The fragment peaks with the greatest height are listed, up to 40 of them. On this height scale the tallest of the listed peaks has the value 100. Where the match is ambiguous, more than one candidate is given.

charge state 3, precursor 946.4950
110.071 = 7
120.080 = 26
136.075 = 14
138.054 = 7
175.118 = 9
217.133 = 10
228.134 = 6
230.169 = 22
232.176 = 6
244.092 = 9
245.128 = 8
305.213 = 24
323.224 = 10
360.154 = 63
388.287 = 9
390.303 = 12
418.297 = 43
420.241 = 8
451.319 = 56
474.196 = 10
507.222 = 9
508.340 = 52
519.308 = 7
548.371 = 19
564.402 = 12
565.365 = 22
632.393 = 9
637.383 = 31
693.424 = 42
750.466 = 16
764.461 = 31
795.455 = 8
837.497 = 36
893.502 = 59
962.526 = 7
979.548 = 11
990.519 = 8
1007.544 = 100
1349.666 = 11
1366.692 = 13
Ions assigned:
y1	451.319
y2	508.340
y3	637.383
y4	750.466
y5	837.497
b1	418.297
b2	565.365
b3	693.424
b4	764.461
b5	893.502
b6	1007.544
b9	1366.692
b6-NH3	990.519
b9-NH3	1349.666
a1	390.303
a6	979.548
internal PF-CO	217.133
internal NI	228.134
internal EN	244.092
internal PF	245.128
internal PFD	360.154
internal NPFD	474.196
internal PFDF	507.222
imm. F	120.080
intact tag	305.213
Top hit: (tmtpro)-IFQAENPFDFMENISLEGK(tmtpro), confident, 99%
Formula: C117[13C]14H199N25[15N]4O38S
Calculated monoisotopic mass: 2836.4603 Da
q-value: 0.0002
Taxon: Mus musculus
Measured neutral mass: 2836.463 Da
Stretches of unproven order: P7-D9, F10-I14

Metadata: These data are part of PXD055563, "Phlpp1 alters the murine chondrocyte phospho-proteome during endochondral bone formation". The sample analysed here came from Mus musculus. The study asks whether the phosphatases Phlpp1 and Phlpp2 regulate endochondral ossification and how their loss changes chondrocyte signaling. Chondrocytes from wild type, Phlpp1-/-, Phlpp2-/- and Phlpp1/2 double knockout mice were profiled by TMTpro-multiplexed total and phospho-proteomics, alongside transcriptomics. Experimental condition: material: chondrocytes; extract: total protein (unenriched); fraction: 10. The peptides result from digestion with trypsin. Recorded on Orbitrap Fusion Lumos.